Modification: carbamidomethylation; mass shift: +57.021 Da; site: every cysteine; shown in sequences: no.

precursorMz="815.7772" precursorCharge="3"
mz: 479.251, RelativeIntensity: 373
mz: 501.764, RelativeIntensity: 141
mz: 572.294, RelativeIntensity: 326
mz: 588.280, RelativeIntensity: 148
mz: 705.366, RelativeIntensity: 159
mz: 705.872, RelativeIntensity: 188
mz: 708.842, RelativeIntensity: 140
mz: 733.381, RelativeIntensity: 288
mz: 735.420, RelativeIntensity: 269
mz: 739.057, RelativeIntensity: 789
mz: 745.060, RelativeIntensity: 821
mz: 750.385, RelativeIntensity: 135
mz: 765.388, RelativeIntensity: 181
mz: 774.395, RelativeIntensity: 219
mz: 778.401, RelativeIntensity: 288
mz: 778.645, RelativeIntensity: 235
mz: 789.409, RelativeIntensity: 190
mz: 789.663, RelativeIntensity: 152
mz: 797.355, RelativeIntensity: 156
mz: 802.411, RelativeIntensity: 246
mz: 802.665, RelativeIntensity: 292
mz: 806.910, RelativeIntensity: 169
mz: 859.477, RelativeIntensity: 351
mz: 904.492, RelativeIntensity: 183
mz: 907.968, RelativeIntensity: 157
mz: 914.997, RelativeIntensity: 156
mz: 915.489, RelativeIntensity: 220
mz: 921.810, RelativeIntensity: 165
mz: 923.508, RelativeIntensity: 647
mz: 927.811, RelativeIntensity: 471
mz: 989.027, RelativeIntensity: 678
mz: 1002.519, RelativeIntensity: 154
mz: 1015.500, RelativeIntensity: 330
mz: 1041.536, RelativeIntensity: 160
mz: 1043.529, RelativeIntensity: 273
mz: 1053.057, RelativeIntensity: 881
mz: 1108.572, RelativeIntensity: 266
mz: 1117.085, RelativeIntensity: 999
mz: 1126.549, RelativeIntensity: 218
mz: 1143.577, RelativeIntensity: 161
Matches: {"LVQQMQTFGALLLSPADTDKLR": "90%"}
Mods: none | Chemical formula: C108H181N29O33S | Intensity explained: 48% | Bonds covered: 8 of 21 | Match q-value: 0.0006
Fragment matches:
- 501.76: y9²⁺
- 735.42: y14²⁺
- 745.06: y20³⁺
- 859.48: y16²⁺
- 915.00: y17-NH3²⁺
- 915.49: y8
- 923.51: y17²⁺
- 989.03: y18²⁺
- 1002.52: y9
- 1015.50: b9-H2O
- 1053.06: y19²⁺
- 1108.57: y20-NH3²⁺
- 1117.09: y20²⁺

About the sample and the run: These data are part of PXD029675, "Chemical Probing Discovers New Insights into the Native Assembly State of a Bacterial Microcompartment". Sample: Salmonella enterica subsp. enterica serovar Typhimurium str. LT2. Recorded for this sample: strain: LT2; treatment: DSSO cross-linker. The protease here was trypsin. Mass spectrometer Orbitrap Fusion Lumos, fragmentation CID.